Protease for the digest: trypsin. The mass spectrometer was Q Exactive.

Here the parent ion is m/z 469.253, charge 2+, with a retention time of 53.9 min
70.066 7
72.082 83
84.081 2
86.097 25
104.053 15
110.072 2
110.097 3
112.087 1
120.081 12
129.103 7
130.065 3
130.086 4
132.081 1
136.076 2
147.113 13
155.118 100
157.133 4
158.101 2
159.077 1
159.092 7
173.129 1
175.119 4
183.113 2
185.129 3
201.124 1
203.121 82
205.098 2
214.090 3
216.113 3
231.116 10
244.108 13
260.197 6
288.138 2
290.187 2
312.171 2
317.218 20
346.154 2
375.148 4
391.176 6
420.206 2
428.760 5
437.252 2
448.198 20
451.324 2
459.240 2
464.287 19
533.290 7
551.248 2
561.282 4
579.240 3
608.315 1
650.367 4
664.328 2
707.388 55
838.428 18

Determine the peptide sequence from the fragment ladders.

The precursor has m/z 469.253 and charge 2+, which gives a neutral mass of 936.491 Da.

y ions read from the C-terminal end; the starting point is water plus a proton (19.018):
y1 147.113: +128.095 = K
y2 260.197: +113.084 = L/I
y3 317.218: +57.021 = G
y4 464.287: +147.069 = F
y5 650.367: +186.080 = W
y6 707.388: +57.021 = G
y7 838.428: +131.040 = M
MH+ minus the last y ion: 99.07 = V

The b ladder begins at 1.007 (a proton) and is read from the N-terminus:
b2 231.116: +230.109 = a mass that would fit E + T, or M + V
b3 288.138: +57.022 = G

Result: VMGWFGIK, 936.489 Da (calculated). Telling L from I takes more than these masses.

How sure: secure, 99%
Ions assigned:
72.082	Imm-V
84.081	Imm-K-NH3
86.097	Imm-L/I
104.053	Imm-M
120.081	Imm-F
129.103	y1-H2O
130.086	y1-NH3
147.113	y1
159.092	Imm-W
203.121	a2
205.098	int FG
216.113	int GW-CO
231.116	b2
244.108	int GW
260.197	y2
288.138	b3
317.218	y3
375.148	int MGW
391.176	int GWF
448.198	int GWFG
464.287	y4
650.367	y5
707.388	y6
838.428	y7